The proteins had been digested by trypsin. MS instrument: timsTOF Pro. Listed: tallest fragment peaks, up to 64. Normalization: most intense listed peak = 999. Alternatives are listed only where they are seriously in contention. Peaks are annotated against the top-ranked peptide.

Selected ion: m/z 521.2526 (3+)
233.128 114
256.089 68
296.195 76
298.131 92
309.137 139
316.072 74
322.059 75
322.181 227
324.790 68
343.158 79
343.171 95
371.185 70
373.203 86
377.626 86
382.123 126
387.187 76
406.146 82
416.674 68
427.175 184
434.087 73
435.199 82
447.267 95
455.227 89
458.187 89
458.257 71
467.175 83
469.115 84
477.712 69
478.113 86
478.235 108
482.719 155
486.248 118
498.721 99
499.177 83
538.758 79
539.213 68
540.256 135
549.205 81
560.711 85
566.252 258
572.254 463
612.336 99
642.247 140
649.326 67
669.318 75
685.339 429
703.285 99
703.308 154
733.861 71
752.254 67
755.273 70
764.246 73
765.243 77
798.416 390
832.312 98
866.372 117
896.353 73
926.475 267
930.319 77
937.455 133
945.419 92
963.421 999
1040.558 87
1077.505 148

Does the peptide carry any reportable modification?
None.

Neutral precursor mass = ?
The calculation (m/z − 1.00728) × 3 returns 1560.736 Da.

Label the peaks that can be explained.
y2 (322.181), y4 (566.252), y5 (703.308), y6 (866.372), y7 (963.421), y8++ (538.758), b4 (387.187), b5 (486.248), y5-H2O++ (343.158), y7-H2O (945.419), a5 (458.257), internal PYHED (642.247)

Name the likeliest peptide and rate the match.
LGDTVIPYHEDFR
Conf.: 0.99

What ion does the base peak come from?
m/z 963.421 = y7; the last 7 residues (PYHEDFR), charge 1+.

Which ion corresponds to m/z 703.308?
It is y5 at m/z 703.308: the last 5 residues (HEDFR), charge 1+.

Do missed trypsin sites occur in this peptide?
No.